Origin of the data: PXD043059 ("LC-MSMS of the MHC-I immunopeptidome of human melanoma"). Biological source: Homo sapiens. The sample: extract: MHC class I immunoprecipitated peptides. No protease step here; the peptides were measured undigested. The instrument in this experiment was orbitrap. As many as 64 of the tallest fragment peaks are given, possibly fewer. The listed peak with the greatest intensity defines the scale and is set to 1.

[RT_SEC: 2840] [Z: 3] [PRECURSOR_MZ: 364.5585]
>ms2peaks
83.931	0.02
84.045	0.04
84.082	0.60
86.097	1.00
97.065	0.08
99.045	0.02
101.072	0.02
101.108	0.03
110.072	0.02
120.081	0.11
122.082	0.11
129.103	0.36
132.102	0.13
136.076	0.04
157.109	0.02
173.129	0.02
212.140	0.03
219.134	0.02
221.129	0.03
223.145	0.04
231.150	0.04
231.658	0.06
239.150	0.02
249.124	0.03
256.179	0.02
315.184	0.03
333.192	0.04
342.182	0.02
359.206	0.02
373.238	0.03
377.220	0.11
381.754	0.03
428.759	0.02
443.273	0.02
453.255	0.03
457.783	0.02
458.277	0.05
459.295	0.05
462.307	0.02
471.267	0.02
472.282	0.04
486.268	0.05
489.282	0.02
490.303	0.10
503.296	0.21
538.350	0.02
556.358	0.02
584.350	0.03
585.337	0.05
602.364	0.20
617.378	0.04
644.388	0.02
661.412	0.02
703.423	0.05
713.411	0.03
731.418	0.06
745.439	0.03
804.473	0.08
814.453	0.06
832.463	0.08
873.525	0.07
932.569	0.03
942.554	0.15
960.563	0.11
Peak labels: 84.05: immonium Q-NH3 | 84.08: immonium K-NH3 | 86.10: immonium L/I | 101.07: immonium Q | 101.11: a1 | 120.08: immonium F | 132.10: y1 | 212.14: b2-H2O | 219.13: y2 | 221.13: TF-CO internal | 249.12: TF internal | 256.18: VR internal | 359.21: b3-H2O | 373.24: b6^2 | 377.22: b3 | 428.76: b7-NH3^2 | 462.31: a4 | 471.27: VRQS internal | 472.28: b4-H2O | 486.27: y4-NH3 | 490.30: b4 | 503.30: y4 | 584.35: y5-H2O | 585.34: y5-NH3 | 602.36: y5 | 873.53: b7 | 932.57: a8 | 942.55: b8-H2O | 960.56: b8
Candidates:
1) KTFIVRQSI (confidence 99%)
Molecular formula: C50H86N14O13
Error: +3.5 ppm
Intensity explained: 66%
Cleavages seen: 6 of 8
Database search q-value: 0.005
Species: Homo sapiens